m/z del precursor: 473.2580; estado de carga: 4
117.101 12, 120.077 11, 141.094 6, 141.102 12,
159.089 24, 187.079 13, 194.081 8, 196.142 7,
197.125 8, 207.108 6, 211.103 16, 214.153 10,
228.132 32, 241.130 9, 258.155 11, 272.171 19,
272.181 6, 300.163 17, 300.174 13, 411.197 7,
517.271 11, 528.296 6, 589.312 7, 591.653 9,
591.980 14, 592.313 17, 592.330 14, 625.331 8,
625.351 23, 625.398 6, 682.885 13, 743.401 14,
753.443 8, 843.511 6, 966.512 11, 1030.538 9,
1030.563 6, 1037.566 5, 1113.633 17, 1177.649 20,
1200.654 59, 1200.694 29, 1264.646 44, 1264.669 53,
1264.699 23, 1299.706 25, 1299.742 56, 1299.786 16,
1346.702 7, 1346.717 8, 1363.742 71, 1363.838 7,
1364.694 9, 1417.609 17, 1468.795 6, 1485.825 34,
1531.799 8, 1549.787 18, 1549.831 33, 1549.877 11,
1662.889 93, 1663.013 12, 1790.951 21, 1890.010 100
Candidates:
- VQLWVSFGRKPM[+15.9949]RAAQ, probability 0.90
Molecular formula: C85H136N26O21S; Monoisotopic mass: 1889.0094 Da; Precursor error: -3.4 ppm; Explained intensity: 57%; Source protein: Sortilin-related receptor (SORL1, Q92673); Precursor neutral mass: 1889.003 Da
Fragment assignments: 159.089 (imm. W), 211.103 (b2-NH3), 228.132 (b2), 517.271 (y13 3+), 528.296 (b9-H2O 2+), 589.312 (y10 2+), 592.330 (b10-H2O 2+), 625.351 (y6-CH4SO), 753.443 (y7-CH4SO), 1030.563 (y9), 1113.633 (y10-CH4SO), 1177.649 (y10), 1200.654 (y11-CH4SO), 1264.669 (y11), 1299.742 (y12-CH4SO), 1346.702 (y12-NH3), 1363.742 (y12), 1485.825 (y13-CH4SO), 1531.799 (y13-H2O), 1549.787 (y13), 1662.889 (y14), 1790.951 (y15), 1890.010 (prec)

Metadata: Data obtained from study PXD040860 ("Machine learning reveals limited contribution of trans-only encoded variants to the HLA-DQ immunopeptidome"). This one is from Homo sapiens. Sample conditions: run type: fraction series; strain: IHW09060; material: HLA-homozygous B lymphoblastoid cells; medium: RPMI with 15% fetal bovine serum and sodium pyruvate; extract: HLA-DQ-bound peptides (SPVL3 antibody affinity eluate); fraction: RP-HPLC fraction 22. Digestion: none; peptides measured without protease treatment. Tandem mass spectra were obtained on TripleTOF 5600.